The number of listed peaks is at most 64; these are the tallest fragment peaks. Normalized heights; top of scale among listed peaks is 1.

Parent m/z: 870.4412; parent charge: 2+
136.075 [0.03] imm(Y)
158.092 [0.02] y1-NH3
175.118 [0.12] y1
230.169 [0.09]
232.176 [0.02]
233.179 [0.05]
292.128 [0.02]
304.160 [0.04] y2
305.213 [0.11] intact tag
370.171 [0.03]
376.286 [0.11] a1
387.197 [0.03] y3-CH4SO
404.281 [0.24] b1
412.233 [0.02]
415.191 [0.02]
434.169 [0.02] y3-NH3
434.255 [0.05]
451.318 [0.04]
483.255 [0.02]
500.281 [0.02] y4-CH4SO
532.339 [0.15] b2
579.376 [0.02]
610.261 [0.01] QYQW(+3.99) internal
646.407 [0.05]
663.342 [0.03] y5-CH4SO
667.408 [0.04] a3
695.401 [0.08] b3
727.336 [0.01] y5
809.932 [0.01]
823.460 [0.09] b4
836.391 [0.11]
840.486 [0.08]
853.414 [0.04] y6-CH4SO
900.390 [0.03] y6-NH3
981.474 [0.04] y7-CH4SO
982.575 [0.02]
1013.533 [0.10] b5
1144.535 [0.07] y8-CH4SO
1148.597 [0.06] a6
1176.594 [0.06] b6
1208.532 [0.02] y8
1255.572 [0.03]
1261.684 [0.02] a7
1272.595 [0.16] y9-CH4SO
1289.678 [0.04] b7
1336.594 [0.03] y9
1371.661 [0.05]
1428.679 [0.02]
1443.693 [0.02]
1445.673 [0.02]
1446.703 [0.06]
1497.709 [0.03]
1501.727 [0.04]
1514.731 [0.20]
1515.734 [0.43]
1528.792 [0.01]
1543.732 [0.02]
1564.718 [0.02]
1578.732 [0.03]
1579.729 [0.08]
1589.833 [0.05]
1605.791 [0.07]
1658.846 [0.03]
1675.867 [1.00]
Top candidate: (+304.21)-VQYQW(+3.99)YLM(+15.99)ER (0.90)
Error: +0.3 ppm
Source protein: NADH dehydrogenase [ubiquinone] 1 alpha subcomplex subunit 1 (Ndufa1, O35683)
Neutral mass: 1738.868 Da
Order taken from the database: none

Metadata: Source species: Mus musculus. The sample: strain: C57BL/6J; genotype: wild type; mixed in run: ages 6, 15, 24 and 30 months. Enzyme: trypsin. Data acquired on Orbitrap Fusion Lumos.